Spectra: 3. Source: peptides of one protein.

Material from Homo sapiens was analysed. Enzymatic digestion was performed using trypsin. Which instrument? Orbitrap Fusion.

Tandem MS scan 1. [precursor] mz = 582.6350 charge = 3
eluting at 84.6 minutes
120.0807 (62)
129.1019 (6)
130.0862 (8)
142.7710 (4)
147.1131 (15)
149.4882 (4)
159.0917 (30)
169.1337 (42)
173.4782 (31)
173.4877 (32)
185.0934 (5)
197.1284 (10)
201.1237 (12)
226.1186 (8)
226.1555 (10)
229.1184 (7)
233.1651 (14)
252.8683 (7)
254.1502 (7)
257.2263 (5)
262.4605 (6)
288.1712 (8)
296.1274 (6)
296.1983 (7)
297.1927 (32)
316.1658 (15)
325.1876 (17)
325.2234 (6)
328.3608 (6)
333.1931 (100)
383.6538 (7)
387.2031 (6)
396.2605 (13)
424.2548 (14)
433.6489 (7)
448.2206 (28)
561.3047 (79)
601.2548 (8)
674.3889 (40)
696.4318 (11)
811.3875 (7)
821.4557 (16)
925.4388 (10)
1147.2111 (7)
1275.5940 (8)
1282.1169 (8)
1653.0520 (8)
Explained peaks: y1 +K 147.1131, y2 +W 333.1931, y3 +D 448.2206, y4 +L 561.3047, y5 +I 674.3889, y6 +F 821.4557, b3 +AGP 226.1186, b4 +V 325.1876, b5 +V 424.2548, b10 925.4388, y1-H2O 129.1019, y1-NH3 130.0862, y2-NH3 316.1658, a4 297.1927, a5 396.2605, internal-PV-CO 169.1337, internal-PV 197.1284, internal-VT 201.1237, internal-LD 229.1184, internal-GPV 254.1502, internal-PVV 296.1983, Imm-F 120.0807, Imm-W 159.0917
First choice: AGPVVTDNGNFILDWK
Assignment confidence: secure
Competing matches: none in contention

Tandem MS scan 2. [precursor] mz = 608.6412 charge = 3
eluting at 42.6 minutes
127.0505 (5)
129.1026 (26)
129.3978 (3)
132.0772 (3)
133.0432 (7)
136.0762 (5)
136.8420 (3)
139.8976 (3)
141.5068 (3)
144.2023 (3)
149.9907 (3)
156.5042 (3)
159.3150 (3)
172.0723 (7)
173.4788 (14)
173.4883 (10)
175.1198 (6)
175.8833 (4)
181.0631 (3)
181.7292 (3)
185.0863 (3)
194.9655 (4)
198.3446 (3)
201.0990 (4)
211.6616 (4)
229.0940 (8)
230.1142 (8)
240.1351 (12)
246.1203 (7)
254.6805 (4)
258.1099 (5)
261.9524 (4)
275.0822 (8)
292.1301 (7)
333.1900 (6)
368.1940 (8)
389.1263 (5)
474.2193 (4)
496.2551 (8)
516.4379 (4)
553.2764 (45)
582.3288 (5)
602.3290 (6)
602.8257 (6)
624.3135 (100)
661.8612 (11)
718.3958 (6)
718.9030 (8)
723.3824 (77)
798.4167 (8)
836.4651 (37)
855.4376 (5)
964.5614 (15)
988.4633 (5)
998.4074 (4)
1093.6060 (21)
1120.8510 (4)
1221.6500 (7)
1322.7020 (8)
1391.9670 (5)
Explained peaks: y1 +R 175.1198, y3 +AS 333.1900, y4 +Y 496.2551, y5 +G 553.2764, y6 +A 624.3135, y7 +V 723.3824, y8 +I 836.4651, y9 +K 964.5614, y10 +E 1093.6060, y12 +TQ 1322.7020, y12++ 661.8612, y13++ +L 718.3958, y14++ +C(cam) 798.4167, y16++ +GG 855.4376, b3 +GGG 172.0723, b4 +G 229.0940, b5 +C(cam) 389.1263, b10 988.4633, y11-H2O++ 602.3290, y11-NH3++ 602.8257, a4 201.0990, internal-TQ 230.1142, internal-QE 258.1099, internal-GGC(cam) 275.0822, internal-AGY 292.1301, Imm-C(cam) 133.0432, Imm-Y 136.0762, y13++ M+1 718.9030
First choice: GGGGC(cam)LTQEKIVAGYASR
Assignment confidence: secure
Competing matches: none in contention

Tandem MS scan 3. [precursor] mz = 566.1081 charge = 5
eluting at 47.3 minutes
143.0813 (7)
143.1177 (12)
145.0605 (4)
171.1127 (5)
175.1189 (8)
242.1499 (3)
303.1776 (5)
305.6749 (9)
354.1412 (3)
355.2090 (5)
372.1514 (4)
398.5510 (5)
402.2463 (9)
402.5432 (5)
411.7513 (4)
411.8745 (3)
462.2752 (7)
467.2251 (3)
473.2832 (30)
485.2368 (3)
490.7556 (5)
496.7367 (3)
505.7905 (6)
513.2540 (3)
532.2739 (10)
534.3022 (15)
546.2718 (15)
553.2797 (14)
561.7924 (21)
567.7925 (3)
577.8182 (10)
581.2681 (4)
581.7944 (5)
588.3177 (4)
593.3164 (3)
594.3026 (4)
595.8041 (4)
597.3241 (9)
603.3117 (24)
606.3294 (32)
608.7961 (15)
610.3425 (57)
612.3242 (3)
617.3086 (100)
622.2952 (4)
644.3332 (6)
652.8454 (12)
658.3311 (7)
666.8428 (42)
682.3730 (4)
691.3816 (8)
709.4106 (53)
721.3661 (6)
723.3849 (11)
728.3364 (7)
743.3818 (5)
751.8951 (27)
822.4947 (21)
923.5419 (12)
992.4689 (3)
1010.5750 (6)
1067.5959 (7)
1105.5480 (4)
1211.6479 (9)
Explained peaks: y1 +R 175.1189, y2 +Q 303.1776, y3 +V 402.2463, y4 +A 473.2832, y5 +H 610.3425, y5++ 305.6749, y6 +V 709.4106, y6++ 355.2090, y7 +I 822.4947, y7++ 411.7513, y8 +T 923.5419, y8++ 462.2752, y9 +S 1010.5750, y9++ 505.7905, y10 +G 1067.5959, y10++ 534.3022, y11++ +S 577.8182, y12 +G 1211.6479, y12++ 606.3294, y14++ +GI 691.3816, b2 +AA 143.0813, b3 +V 242.1499, b5 +EN 485.2368, b6 +H 622.2952, b7 +V 721.3661, b10 +RNN 1105.5480, b10++ 553.2797, b11++ +Q 617.3086, b11+++ 411.8745, b12++ +V 666.8428, b13++ +L 723.3849, b14++ +G 751.8951, y5-NH3 593.3164, y12-H2O++ 597.3241, y14-H2O++ 682.3730, b5-H2O 467.2251, b11-NH3++ 608.7961, b12-NH3++ 658.3311, b14-NH3++ 743.3818, a6 594.3026, internal-AV-CO 143.1177, internal-GS 145.0605, internal-AV 171.1127, internal-RNNQ 513.2540
First choice: AAVENHVRNNQVLGIGSGSTIVHAVQR
Assignment confidence: secure
Competing matches: none in contention

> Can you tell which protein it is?
Ribose-5-phosphate isomerase (RPIA, P49247).

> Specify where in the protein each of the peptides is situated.
AAVENHVRNNQVLGIGSGSTIVHAVQR (88-114), GGGGCLTQEKIVAGYASR (174-191), AGPVVTDNGNFILDWK (246-261).

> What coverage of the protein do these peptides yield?
They account for 61 of the protein's 311 residues (20%).